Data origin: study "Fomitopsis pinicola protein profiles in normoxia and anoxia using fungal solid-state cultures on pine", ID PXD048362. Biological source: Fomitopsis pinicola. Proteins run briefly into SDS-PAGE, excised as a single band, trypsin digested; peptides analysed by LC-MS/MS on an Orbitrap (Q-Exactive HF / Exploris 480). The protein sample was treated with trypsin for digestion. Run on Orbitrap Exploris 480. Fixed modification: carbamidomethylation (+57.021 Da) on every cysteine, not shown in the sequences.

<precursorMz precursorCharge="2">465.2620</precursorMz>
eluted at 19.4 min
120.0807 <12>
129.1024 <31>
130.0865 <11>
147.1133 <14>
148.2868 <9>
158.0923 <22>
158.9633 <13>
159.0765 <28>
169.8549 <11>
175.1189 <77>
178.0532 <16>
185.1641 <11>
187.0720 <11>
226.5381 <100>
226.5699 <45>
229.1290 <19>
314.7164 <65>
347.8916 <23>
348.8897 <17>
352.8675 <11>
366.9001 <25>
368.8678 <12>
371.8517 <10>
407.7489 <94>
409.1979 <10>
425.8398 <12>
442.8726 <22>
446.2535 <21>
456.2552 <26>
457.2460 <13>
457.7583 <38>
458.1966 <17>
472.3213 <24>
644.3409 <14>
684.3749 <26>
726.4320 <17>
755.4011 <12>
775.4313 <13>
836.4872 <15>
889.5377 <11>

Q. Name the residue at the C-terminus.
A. That is arginine (R).

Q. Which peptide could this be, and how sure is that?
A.
- DADRLIAR - 0.98

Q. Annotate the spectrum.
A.
y1-NH3 158.0923
a2 159.0765
y1 175.1189
b2 187.0720
y2-NH3 229.1290
y5(2+) 314.7164
y7(2+) 407.7489
p-H2O(2+) 456.2552
b4 458.1966
y4 472.3213
b6 684.3749
y6-NH3 726.4320
b7 755.4011

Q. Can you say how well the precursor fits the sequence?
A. The computed m/z is 465.2618; the error is therefore +0.5 ppm.

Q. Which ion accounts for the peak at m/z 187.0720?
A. Peak m/z 187.0720 -> b2: the first 2 residues (DA), charge 1+.

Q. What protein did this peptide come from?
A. Copper transport protein (FOMPIDRAFT_1113205, S8EK42, Fomitopsis schrenkii), residues 58 to 65.